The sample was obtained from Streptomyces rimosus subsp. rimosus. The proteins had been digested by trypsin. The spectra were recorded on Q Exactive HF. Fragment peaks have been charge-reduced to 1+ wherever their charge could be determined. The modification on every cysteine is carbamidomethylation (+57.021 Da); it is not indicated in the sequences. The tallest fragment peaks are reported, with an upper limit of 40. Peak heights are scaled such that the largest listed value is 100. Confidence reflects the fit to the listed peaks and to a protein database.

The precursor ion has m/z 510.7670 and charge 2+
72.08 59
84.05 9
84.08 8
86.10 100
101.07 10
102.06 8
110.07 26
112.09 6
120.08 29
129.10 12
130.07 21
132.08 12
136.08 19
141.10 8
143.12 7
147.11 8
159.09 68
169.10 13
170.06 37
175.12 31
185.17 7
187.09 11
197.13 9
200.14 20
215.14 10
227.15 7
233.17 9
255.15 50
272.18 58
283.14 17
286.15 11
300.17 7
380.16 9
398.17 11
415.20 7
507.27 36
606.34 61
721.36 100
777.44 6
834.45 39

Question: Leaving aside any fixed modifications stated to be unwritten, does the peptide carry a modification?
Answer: Nope.

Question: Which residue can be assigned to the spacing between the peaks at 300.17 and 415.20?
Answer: That is a gap of 115.03, so it matches aspartate (D) (residue mass 115.03).

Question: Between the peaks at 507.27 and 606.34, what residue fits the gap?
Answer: The residue mass of valine (V) is 99.07, which matches the gap of 99.07.

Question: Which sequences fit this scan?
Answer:
  WLDVGFQR, probability 0.99

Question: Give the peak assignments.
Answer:
72.08 → imm V
84.05 → imm Q-NH3
86.10 → imm L/I
101.07 → imm Q
112.09 → imm R-NH3
120.08 → imm F
159.09 → imm W
175.12 → y1
272.18 → a2
286.15 → y2-NH3
300.17 → b2
415.20 → b3
507.27 → y4
606.34 → y5
721.36 → y6
834.45 → y7